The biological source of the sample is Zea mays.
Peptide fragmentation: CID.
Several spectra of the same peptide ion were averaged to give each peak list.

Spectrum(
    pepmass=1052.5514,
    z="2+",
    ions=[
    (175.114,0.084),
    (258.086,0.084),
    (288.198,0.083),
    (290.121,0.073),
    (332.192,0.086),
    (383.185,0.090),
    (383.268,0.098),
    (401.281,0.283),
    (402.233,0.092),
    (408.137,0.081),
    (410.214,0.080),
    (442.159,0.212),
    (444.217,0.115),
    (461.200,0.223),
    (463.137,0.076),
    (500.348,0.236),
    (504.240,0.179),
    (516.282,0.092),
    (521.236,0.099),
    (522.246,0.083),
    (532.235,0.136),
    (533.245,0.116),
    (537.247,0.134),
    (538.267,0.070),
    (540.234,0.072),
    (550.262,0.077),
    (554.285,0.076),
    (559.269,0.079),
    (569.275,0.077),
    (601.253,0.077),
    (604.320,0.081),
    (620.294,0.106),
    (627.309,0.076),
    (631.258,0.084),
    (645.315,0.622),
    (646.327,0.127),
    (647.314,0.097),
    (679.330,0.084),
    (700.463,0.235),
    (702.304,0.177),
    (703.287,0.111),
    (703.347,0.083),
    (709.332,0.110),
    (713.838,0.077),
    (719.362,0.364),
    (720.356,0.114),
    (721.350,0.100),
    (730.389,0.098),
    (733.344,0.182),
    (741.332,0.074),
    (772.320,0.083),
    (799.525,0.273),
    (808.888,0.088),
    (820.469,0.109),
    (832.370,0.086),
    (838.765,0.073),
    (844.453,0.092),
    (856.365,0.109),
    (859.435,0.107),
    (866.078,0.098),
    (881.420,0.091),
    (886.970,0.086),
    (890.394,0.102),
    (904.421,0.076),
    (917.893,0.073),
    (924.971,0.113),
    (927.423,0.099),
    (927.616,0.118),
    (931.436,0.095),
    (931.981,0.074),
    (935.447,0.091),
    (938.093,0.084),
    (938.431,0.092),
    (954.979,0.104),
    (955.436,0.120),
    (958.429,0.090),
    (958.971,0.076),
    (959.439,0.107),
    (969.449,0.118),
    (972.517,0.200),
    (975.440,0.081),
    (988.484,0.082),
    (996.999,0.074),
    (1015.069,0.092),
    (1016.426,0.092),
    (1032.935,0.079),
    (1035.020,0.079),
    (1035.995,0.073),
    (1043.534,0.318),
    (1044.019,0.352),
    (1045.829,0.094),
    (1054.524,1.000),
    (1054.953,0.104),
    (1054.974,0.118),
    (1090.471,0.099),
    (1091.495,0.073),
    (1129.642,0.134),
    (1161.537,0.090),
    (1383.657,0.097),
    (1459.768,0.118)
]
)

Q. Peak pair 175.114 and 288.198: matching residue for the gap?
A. Observed difference: 113.084. Matching residue: leucine or isoleucine (L/I). Residue mass: 113.084.

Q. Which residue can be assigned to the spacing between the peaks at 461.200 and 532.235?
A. Spacing 71.035 -> alanine (A), residue mass 71.037.

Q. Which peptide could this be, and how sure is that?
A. {"LMSEALSNEDSQVSLVIIR": "99%"}

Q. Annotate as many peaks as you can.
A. {"175.11": "y1+", "288.20": "y2+", "401.28": "y3+", "500.35": "y4+", "700.46": "y6+", "799.53": "y7+", "1129.64": "y10+", "1459.77": "y13+", "730.39": "y13++", "886.97": "y16++", "461.20": "b4+", "532.24": "b5+", "645.32": "b6+", "975.44": "b9+", "1090.47": "b10+", "383.27": "y3-H2O+", "627.31": "b6-H2O+", "958.43": "b9-NH3+", "504.24": "a5+", "1043.53": "prec-H2O++", "1044.02": "prec-NH3++", "646.33": "b6+ iso1", "959.44": "b9-NH3+ iso1"}

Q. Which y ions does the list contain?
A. y1, y2, y3, y4, y6, y7, y10, y13 and y16.

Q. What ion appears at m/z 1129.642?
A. It is y10+ at m/z 1129.642: the last 10 residues (DSQVSLVIIR), charge 1+.